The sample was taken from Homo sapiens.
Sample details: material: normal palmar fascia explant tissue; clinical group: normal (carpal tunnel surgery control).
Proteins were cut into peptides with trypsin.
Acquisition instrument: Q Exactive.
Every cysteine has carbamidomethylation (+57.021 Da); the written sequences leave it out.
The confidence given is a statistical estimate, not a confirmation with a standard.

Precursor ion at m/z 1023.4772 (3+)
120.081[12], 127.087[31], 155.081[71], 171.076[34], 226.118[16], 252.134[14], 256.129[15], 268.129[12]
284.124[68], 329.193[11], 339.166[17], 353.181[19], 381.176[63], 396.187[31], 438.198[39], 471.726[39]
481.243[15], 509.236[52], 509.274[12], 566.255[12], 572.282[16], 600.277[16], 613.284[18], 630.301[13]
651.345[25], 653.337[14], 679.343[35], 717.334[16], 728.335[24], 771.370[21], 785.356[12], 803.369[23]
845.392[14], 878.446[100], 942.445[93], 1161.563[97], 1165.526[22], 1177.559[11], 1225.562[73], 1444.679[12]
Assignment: GLP(+15.99)GPP(+15.99)GAP(+15.99)GPQGFQGPPGEPGEPGASGPM(+15.99)GPR
Reliability: long shot
Other possibilities: GLP(+15.99)GPP(+15.99)GAP(+15.99)GPQGFQGPPGEPGEPGASGP(+15.99)MGPR (long shot)
Fragment annotation (top candidate): y3+ = 329.193; y6+ = 630.301; y7+ = 717.334; y9+ = 845.392; y10+ = 942.445; y10++ = 471.726; y13+ = 1225.562; y13++ = 613.284; y17++ = 803.369; b8+ = 679.343; y7-CH4SO+ = 653.337; y10-CH4SO+ = 878.446; y13-CH4SO+ = 1161.563; y16-CH4SO+ = 1444.679; y17-CH4SO++ = 771.370; a8+ = 651.345; internal PGA = 226.118; internal GPP = 252.134; internal P(+15.99)GP = 268.129; internal PGE = 284.124; internal PP(+15.99)GA = 339.166; internal P(+15.99)GPP(+15.99) = 381.176; internal P(+15.99)GPQ = 396.187; internal P(+15.99)GPP(+15.99)G = 438.198; internal P(+15.99)GPP(+15.99)GA = 509.236; internal P(+15.99)GPQGF = 600.277; imm(F) = 120.081